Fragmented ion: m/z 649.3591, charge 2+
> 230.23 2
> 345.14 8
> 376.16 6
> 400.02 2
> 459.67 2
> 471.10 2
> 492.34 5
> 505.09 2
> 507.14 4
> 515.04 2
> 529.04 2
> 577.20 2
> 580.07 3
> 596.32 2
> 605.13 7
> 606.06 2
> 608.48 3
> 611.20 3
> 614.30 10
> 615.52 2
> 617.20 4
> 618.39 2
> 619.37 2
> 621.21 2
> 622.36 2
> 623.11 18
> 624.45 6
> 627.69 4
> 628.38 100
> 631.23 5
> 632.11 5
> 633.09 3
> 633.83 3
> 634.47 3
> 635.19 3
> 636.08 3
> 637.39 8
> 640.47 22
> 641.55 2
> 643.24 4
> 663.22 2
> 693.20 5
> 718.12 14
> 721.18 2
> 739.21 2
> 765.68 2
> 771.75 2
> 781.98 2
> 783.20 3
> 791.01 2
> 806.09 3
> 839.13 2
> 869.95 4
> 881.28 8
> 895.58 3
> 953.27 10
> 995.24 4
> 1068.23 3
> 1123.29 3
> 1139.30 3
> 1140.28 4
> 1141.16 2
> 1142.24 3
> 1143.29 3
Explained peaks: 580.07 (y4) | 693.20 (y5 +L) | 953.27 (y7 +FL) | 345.14 (b1 +[TMT6plex]-D) | 605.13 (b3 +FL) | 718.12 (b4 +L) | 881.28 (b5 +Y) | 995.24 (b6 +N) | 1123.29 (b7 +Q) | 400.02 (y3-NH3) | 577.20 (a3) | 640.47 (prec-H2O++) | 606.06 (b3 M+1)
Possible peptides:
1) [TMT6plex]-DFLLYNQR (prob. 99%)
Mods: a TMT 6/10/11-plex tag on the N-terminus
Theoretical neutral mass: 1296.7029 Da
Mass error: +0.6 ppm
Share of listed intensity explained: 25%
Bond coverage: 6 of 7
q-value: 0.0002
Order not fixed by the main ion series: F2-L3

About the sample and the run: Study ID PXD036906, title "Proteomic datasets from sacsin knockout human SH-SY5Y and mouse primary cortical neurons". Taxon: Mus musculus. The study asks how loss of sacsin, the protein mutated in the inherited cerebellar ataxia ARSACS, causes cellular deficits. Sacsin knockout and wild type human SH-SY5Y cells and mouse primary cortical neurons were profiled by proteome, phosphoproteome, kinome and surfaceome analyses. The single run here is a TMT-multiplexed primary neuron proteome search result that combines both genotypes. The digest was prepared with trypsin. Fragmentation = CID. Low-resolution MS/MS; allow 0.5 m/z on fragment masses.